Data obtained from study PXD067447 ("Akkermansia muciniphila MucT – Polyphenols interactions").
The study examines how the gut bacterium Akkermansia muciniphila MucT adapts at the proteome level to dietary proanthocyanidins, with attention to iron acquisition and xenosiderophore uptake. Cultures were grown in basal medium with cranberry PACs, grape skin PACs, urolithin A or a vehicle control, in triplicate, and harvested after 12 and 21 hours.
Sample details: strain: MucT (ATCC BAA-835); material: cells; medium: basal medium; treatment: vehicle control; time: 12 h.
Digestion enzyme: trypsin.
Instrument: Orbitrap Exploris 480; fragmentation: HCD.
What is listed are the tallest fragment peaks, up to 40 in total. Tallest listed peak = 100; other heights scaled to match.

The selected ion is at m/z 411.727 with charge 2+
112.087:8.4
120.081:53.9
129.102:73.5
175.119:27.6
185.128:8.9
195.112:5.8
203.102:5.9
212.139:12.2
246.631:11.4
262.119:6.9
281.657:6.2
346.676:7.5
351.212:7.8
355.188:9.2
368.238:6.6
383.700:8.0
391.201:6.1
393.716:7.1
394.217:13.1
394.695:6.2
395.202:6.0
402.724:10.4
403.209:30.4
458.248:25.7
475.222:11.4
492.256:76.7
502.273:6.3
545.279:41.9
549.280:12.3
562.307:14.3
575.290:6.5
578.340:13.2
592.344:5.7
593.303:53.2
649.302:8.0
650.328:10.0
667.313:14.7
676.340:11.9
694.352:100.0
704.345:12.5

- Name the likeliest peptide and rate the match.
  #1 KTTPGYR	confident

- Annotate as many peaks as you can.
  y1+ = 175.119, y3+ = 395.202, y4+ = 492.256, y4++ = 246.631, y5+ = 593.303, y6+ = 694.352, y5-H2O+ = 575.290, y6-H2O+ = 676.340, b2-H2O+ = 212.139, p-H2O++ = 402.724, p-NH3++ = 403.209, int. TT = 203.102, immonium R-NH3 = 112.087

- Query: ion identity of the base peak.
  Peak at m/z 694.352, assigned y6+: the last 6 residues (TTPGYR), charge 1+.